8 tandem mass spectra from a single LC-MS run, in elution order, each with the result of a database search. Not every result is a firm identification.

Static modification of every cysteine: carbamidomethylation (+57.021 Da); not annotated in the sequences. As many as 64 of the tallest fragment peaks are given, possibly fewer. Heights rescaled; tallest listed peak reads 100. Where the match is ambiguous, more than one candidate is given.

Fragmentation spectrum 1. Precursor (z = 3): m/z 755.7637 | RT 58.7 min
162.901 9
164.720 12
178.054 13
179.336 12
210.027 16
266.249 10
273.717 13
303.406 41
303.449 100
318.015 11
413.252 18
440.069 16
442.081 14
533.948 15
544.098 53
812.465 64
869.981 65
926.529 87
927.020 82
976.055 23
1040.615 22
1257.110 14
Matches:
- GQKVLDTGSPIRIPVGAETLGR with an M+1 precursor [60%]
Ions assigned:
ion	m/z
b4	413.25
y16^2	812.47
y17^2	869.98
y18^2	926.53
y19^2	976.06

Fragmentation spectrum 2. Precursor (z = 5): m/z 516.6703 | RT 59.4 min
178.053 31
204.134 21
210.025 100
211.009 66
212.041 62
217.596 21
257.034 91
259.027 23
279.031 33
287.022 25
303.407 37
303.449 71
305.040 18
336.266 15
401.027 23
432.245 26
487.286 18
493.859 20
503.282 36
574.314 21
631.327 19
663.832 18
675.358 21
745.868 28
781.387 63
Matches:
- LKHFEKFNDTTEALSAATAAVEGK with an M+1 precursor [90%]
Ions assigned:
ion	m/z
y2	204.13
y4	432.25
y5	503.28
y6	574.31
y7	675.36
b12^2	745.87
b13^2	781.39

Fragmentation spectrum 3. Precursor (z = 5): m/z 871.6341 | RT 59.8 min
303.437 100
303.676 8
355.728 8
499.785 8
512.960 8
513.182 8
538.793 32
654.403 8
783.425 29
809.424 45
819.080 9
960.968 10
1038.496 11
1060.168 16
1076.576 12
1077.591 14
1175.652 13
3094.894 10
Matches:
- RHAQLLLEDVPEEQLQQQM[Oxidation]ESSEPVVTSQTDTRMNLR with an M+2 precursor [55%]
Ions assigned:
ion	m/z
b5^2	303.68
b9^2	538.79
y14^2	809.42
y17^2	960.97
b9	1076.58
b10	1175.65

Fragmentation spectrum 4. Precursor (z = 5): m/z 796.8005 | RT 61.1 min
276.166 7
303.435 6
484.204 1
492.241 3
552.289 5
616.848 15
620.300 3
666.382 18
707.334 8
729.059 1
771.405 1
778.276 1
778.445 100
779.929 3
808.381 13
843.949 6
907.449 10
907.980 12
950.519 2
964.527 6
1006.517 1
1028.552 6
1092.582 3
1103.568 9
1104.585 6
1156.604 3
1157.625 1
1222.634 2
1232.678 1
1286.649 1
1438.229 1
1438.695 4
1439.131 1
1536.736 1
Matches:
- RRHAQLLLEDVPEEQLQQQMESSEPVVTSQTDTR with an M+2 precursor [98%]
Ions assigned:
ion	m/z
y2	276.17
int(PEEQ)	484.20
y4	492.24
y10^2	552.29
b10^2	616.85
y5	620.30
b11^2	666.38
y6	707.33
b19^3	771.41
y7	808.38
b14^2	843.95
y8	907.45
b15^2	907.98
b16^2	964.53
y9	1006.52
b17^2	1028.55
b18^2	1092.58
y10	1103.57
b19^2	1156.60
b10	1232.68
b21^2	1286.65

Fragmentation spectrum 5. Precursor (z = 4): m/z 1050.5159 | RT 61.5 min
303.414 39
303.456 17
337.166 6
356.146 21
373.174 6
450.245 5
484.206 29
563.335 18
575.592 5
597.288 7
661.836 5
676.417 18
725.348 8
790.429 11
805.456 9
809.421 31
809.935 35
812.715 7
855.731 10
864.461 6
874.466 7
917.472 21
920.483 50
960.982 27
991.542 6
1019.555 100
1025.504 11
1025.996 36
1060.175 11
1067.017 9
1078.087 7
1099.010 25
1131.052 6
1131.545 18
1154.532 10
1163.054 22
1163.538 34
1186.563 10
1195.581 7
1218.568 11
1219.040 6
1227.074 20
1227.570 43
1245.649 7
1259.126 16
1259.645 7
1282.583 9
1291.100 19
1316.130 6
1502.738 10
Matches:
- HAQLLLEDVPEEQLQQQM[Oxidation]ESSEPVVTSQTDTRMNLR with an M+3 precursor [98%]
Ions assigned:
ion	m/z
b3	337.17
int(PEE)	356.15
b4	450.25
int(PEEQ)	484.21
b5	563.34
int(PEEQL)	597.29
y11^2	661.84
b6	676.42
int(PEEQLQ)	725.35
y6	790.43
b7	805.46
y14^2	809.42
y16^2	917.47
b8	920.48
y17^2	960.98
b9	1019.56
y18^2	1025.50
y18^2 13C	1026.00
y19-64^2	1067.02
y19^2	1099.01
y20-64^2	1131.05
y20-64^2 13C	1131.55
y20-17^2	1154.53
y20^2	1163.05
y21-17^2	1218.57
y21^2	1227.07
y21^2 13C	1227.57
b11	1245.65
y22-17^2	1282.58
y22^2	1291.10
b13	1502.74

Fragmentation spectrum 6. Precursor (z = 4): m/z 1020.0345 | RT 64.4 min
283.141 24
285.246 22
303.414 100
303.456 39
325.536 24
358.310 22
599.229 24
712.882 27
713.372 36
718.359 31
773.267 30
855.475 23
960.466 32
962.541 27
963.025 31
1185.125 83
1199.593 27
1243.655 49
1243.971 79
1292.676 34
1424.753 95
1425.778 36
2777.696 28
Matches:
- YALPQGYEADKVASTLSSDGVLTVSVPKPAAIEDKGNER with an M+1 precursor [60%]
Ions assigned:
ion	m/z
y7^3	283.14
y13^2	712.88
y6	718.36
y16^2	855.48
y8	960.47
y18^2	962.54
y23^2	1185.13
y11	1199.59
y36^3	1243.66
y13	1424.75

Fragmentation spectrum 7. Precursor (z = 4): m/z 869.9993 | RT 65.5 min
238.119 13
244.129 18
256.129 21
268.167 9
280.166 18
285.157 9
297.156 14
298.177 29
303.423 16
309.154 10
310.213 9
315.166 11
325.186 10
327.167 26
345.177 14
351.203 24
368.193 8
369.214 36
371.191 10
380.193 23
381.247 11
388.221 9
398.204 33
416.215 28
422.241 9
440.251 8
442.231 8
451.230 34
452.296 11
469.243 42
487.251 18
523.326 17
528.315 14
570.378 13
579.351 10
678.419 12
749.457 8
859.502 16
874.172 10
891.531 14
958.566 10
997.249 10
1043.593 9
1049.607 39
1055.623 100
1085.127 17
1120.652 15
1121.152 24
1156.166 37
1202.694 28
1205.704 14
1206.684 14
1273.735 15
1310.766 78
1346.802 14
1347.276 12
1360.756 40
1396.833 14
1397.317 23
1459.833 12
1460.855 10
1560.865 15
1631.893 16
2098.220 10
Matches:
- ATTAAAPVTAPLVAAAPVAAKATVSAFPVTSTPVKAR with an M+2 precursor [99%]
Ions assigned:
ion	m/z
int(TAA)	244.13
b3-18	256.13
int(APV)	268.17
int(PVT-18)	280.17
int(PVT)	298.18
int(PLV)	310.21
int(TAAA)	315.17
b4-18	327.17
b4	345.18
int(APVT)	369.21
a5	388.22
b5-18	398.20
b5	416.22
b6-18	469.24
b6	487.25
int(PLVAAA)	523.33
y10^2	528.32
y5	570.38
int(PVTAPL)	579.35
y8	859.50
y27^3	874.17
y9	958.57
y21^2	1049.61
y10	1055.62
y22^2	1085.13
y23^2	1120.65
y23^2 13C	1121.15
y24^2	1156.17
y11	1202.69
y25^2	1205.70
y12	1273.74
y27^2	1310.77
y13	1360.76
y14	1459.83
y15	1560.87
y16	1631.89
y21	2098.22

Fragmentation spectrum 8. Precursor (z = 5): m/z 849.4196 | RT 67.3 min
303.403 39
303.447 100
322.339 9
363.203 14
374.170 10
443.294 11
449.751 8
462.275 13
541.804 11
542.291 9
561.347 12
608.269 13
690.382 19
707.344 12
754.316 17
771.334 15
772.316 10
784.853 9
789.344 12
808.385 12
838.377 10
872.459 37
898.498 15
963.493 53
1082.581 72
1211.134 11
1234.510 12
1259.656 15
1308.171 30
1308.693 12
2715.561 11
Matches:
- SNDGNTSIPEFAYVMPPPAVVEPTLESQSTPSPTEQPAKK with an M+2 precursor [60%]
Ions assigned:
ion	m/z
int(PPPA)	363.20
int(PEF)	374.17
y4	443.29
y8^2	449.75
y10^2	541.80
int(PEFAY)	608.27
b8-18	771.33
b8-17	772.32
b8	789.34
y25^3	872.46
y8	898.50
y18^2	963.49
y10	1082.58
y23^2	1211.13
y24^2	1259.66
y25^2	1308.17

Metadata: Derived from Drosophila virilis. Sample conditions: treatment: FLAG pull-down of MSL2vir-FLAG; extract: anti-FLAG affinity purification, on-bead tryptic digest. Digestion was done with trypsin. Tandem mass spectra were obtained on Q Exactive HF by means of HCD fragmentation.